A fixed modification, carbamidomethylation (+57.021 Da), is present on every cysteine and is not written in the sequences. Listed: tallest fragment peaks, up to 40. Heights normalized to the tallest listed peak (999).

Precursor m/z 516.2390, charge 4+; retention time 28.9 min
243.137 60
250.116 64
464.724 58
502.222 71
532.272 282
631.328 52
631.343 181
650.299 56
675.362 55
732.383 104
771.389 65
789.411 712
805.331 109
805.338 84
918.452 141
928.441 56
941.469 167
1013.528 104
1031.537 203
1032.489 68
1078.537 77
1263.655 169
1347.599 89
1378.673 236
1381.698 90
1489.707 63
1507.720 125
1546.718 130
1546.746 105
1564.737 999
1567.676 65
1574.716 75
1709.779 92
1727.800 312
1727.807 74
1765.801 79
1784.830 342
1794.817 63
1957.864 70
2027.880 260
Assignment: NYGYGEDGKHHETNLEAK (confidence 0.99)
Modified residues: none
Error: +3.9 ppm
Intensity explained: 46%
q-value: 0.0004
Precursor neutral mass: 2060.927 Da
Peaks accounted for: y14+ = 1564.74, y16+ = 1784.83, y15+ = 1727.80, y12+ = 1378.67, y11+ = 1263.66, y8+ = 941.47, y14-H2O+ = 1546.72, y13+ = 1507.72, y15-H2O+ = 1709.78, y9+ = 1078.54, a2+ = 250.12, y13-H2O+ = 1489.71, y6+ = 675.36

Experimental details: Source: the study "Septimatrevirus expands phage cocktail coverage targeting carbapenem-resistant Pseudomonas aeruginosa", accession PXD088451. Enzymatic digestion was performed using trypsin. Note that the instrument was timsTOF HT.